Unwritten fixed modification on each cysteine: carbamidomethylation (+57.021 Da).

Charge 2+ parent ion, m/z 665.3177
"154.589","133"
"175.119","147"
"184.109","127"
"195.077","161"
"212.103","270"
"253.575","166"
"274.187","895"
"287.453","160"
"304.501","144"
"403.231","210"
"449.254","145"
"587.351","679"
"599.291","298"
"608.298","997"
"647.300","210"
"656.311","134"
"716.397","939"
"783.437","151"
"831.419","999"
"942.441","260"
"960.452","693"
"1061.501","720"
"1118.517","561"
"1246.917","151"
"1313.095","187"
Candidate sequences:
* NPGTEN(+0.98)EAIEVR (high, 99%)
Monoisotopic mass: 1328.6208 Da
Mass error: +0.0 ppm
Explained intensity: 85%
From protein: Uncharacterized protein (ANN_00955, A0ABQ8TUP0)
Observed mass: 1328.621 Da
Fragment ions: 175.12 is y1 | 184.11 is a2 | 195.08 is b2-NH3 | 212.10 is b2 | 274.19 is y2 | 403.23 is y3 | 587.35 is y5 | 599.29 is y11-H2O 2+ | 608.30 is y11 2+ | 656.31 is precursor-H2O 2+ | 716.40 is y6 | 831.42 is y7 | 942.44 is y8-H2O | 960.45 is y8 | 1061.50 is y9 | 1118.52 is y10

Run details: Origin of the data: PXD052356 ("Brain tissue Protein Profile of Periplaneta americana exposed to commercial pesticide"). Sample: Periplaneta americana. Recorded for this sample: material: brain tissue; treatment: commercial pesticide (Laxman Rekha). Peptides were generated by digestion with trypsin. Acquisition details: instrument Q Exactive, fragmentation HCD.